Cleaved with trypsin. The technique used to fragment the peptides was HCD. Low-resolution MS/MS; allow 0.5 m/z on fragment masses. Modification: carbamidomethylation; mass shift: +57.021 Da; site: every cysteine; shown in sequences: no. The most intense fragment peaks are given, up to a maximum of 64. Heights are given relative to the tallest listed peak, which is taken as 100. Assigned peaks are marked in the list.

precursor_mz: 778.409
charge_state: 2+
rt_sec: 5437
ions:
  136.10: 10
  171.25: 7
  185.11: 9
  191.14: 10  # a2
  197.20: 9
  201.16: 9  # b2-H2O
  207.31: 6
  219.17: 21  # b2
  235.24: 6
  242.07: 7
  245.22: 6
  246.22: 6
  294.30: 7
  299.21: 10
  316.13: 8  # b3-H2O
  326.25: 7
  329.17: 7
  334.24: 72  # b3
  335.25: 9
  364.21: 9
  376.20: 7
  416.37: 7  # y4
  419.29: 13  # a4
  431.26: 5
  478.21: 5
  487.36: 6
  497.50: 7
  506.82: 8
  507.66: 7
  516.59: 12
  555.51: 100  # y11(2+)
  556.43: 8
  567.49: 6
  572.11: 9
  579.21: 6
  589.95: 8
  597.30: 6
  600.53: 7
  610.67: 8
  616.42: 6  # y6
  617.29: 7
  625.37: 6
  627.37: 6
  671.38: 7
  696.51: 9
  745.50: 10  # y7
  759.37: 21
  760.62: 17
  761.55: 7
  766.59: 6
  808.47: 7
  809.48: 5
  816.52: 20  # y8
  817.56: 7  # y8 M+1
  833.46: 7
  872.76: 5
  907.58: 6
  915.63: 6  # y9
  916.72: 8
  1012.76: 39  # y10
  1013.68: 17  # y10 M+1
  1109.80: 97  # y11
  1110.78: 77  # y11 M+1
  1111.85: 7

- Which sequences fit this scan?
  FADLPPVAEAEALGR (confidence 0.99)